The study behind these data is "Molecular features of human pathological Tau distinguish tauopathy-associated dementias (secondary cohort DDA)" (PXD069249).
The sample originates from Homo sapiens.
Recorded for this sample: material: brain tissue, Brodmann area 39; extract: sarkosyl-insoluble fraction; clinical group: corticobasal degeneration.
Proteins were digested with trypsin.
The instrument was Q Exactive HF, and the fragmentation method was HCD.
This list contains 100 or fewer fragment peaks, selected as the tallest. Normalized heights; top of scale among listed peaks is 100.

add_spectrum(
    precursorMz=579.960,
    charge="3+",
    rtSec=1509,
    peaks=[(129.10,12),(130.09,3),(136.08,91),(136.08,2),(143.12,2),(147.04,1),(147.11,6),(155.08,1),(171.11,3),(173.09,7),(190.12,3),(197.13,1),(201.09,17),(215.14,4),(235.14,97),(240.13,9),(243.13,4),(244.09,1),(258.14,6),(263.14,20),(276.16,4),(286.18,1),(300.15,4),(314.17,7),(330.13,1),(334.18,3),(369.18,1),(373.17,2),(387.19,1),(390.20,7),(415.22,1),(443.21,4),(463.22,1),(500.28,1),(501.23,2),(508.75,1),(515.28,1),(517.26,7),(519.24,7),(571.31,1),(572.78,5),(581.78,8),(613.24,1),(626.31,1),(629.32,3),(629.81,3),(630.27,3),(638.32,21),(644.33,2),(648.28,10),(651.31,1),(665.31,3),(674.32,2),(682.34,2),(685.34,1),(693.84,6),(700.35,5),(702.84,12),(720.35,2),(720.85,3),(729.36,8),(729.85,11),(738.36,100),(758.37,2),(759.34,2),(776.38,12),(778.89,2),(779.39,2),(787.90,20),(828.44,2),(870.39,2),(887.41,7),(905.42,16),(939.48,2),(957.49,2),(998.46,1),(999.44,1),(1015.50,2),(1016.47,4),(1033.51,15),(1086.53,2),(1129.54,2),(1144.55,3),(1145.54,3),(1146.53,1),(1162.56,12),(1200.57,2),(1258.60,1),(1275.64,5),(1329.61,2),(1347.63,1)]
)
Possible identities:
#1 YVAEIEKEKEENEK - good
Modifications: none
Molecular formula: C75H120N18O29
Matched intensity: 89%
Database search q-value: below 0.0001
Observed mass: 1736.858 Da
Residues whose order the peaks leave open: none
Peak assignments: y12++ 738.36; a2 235.14; immonium Y 136.08; y10++ 638.32; b2 263.14; y13++ 787.90; AE internal 201.09; y7 905.42; y8 1033.51; y11++ 702.84; y6 776.38; y9 1162.56; y1-H2O 129.10; y12-NH3++ 729.85; y5 648.28; y12-H2O++ 729.36; y9++ 581.78; AEI internal 314.17; y8++ 517.26; AE-CO internal 173.09; y3 390.20; y7-H2O 887.41; y4 519.24; y11-H2O++ 693.84; y2-H2O 258.14; y1 147.11; y9-H2O++ 572.78; y10 1275.64; EI internal 243.13; EI-CO internal 215.14; AEIE internal 443.21; VAE internal 300.15; y2 276.16; y1-NH3 130.09; y9-H2O M+1 1145.54; y5-H2O 630.27; VA internal 171.11; y9-H2O 1144.55; y10-NH3++ 629.81; y10-H2O++ 629.32; b3 334.18; y13-NH3++ 779.39; y4-H2O 501.23; y6-H2O 758.37; y8-H2O 1015.50; y3-NH3 373.17; VA-CO internal 143.12; y13-H2O++ 778.89; b4 463.22; EKE-H2O internal 369.18; EKE internal 387.19; y10-NH3 1258.60; y8-NH3++ 508.75; EN internal 244.09; EKEK internal 515.28